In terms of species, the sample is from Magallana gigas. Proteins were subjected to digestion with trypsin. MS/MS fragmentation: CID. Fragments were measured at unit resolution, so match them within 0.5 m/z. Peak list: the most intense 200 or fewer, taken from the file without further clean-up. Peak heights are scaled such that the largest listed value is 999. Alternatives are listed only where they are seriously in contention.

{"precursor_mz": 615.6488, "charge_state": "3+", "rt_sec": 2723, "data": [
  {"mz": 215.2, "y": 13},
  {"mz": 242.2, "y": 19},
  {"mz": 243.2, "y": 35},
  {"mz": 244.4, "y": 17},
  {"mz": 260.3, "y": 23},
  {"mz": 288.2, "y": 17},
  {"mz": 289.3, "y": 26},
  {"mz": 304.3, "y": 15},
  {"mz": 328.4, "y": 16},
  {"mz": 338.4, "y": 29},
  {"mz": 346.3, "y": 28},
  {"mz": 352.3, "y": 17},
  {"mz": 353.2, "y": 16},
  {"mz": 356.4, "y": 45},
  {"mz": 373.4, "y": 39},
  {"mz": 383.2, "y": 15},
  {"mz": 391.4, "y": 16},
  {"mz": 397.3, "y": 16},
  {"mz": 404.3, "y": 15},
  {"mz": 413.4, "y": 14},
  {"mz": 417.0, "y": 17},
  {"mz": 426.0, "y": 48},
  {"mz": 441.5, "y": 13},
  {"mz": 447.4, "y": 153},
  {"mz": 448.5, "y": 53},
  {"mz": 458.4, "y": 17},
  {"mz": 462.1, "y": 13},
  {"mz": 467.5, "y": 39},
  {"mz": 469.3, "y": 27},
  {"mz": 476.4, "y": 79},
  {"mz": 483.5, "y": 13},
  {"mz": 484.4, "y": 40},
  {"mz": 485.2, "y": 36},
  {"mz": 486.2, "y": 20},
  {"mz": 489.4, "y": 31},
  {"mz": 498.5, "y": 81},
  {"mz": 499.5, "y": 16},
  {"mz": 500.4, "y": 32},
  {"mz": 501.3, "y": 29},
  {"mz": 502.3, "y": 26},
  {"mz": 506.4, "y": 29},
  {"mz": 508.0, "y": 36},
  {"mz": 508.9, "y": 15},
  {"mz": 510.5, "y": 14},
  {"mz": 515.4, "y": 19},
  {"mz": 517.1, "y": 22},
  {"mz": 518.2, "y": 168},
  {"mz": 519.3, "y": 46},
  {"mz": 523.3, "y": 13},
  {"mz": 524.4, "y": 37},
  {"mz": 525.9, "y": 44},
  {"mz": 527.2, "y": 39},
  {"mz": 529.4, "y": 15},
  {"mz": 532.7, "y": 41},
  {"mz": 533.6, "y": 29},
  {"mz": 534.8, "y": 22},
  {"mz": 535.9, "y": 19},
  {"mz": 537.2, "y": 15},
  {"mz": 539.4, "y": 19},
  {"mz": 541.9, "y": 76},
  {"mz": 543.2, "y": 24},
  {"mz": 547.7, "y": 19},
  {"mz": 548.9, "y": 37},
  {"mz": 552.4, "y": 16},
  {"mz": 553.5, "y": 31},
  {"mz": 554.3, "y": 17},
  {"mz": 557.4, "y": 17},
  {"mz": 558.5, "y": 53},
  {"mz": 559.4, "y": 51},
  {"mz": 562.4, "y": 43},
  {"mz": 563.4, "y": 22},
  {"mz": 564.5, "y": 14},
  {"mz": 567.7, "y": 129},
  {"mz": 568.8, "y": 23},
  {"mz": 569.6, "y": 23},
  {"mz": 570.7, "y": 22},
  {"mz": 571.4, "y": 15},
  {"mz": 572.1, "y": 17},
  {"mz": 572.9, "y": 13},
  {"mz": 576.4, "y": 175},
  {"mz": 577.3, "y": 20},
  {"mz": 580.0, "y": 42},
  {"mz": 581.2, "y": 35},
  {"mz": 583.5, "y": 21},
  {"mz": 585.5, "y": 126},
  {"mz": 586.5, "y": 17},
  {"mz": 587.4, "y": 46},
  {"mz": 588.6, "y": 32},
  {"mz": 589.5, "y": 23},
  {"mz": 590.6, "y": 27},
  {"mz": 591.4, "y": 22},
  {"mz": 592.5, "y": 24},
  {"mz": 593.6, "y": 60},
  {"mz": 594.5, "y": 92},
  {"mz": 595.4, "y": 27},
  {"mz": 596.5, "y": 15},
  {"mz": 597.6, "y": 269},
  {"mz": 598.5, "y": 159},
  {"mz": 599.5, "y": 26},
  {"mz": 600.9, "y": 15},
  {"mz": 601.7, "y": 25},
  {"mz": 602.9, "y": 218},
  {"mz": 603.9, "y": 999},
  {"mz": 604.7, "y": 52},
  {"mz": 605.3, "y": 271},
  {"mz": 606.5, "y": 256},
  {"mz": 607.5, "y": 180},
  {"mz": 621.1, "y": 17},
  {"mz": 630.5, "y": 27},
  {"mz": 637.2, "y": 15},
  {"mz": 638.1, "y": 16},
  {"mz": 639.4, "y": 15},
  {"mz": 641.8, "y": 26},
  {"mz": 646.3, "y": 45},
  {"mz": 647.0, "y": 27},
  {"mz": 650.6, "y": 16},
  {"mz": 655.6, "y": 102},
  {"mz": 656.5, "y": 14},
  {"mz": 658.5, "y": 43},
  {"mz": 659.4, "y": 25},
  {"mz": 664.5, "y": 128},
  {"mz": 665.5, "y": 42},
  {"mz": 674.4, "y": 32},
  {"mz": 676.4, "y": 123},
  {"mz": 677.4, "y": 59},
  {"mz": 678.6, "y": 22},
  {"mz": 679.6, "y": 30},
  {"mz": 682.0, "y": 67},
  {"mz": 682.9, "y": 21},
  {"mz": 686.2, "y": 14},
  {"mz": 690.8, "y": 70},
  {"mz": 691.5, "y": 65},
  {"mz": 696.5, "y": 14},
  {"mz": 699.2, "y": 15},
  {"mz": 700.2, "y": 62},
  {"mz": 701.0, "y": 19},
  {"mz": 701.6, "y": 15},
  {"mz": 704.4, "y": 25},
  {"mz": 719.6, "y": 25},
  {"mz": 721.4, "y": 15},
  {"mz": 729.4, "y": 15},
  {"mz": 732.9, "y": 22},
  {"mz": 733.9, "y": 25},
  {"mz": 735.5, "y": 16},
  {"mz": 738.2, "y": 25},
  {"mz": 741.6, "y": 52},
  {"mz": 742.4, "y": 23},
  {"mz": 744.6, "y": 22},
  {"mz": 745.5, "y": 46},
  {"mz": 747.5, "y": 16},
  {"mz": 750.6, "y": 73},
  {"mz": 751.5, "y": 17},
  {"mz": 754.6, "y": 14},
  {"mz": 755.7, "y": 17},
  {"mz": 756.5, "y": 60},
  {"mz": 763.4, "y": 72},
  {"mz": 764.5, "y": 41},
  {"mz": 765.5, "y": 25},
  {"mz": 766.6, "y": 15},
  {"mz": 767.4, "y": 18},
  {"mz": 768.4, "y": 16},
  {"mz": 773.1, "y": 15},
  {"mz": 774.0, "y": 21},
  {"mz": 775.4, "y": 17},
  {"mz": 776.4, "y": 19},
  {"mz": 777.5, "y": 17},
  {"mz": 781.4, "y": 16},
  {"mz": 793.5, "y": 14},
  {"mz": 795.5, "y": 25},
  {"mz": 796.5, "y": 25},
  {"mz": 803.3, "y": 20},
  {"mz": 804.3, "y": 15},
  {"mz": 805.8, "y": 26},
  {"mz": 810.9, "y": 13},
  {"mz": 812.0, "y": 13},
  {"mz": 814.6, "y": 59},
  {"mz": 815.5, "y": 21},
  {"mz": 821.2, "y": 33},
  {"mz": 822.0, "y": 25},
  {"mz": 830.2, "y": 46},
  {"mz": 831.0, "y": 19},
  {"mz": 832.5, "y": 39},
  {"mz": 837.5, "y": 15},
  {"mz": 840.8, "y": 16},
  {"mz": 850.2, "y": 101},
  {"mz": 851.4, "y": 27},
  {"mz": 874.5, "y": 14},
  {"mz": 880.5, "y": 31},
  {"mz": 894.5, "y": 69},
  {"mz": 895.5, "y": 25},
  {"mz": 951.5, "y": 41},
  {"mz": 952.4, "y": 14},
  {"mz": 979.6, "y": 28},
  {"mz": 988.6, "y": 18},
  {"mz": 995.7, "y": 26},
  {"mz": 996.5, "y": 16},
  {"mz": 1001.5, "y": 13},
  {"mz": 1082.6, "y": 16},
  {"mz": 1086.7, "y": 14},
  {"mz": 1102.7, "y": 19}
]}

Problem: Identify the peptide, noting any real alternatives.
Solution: SVIGDHSVVTSSASATQAK, 0.99

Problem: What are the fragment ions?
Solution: y4 (447.4), y5 (518.2), y6 (605.3), y7 (676.4), y8 (763.4), y10 (951.5), b8 (795.5), b9 (894.5), b10^2+ (498.5), b12^2+ (585.5), b14^2+ (664.5), b18^2+ (850.2), b12-18^2+ (576.4), b14-18^2+ (655.6), y4 isotope (448.5), y5 isotope (519.3), y7 isotope (677.4), y8 isotope (764.5), b9 isotope (895.5), y10 isotope (952.4)

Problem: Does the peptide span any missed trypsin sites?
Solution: None were missed.

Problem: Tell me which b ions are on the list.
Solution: b8, b9, b10, b12, b14 and b18.

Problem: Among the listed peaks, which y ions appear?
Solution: y4, y5, y6, y7, y8 and y10.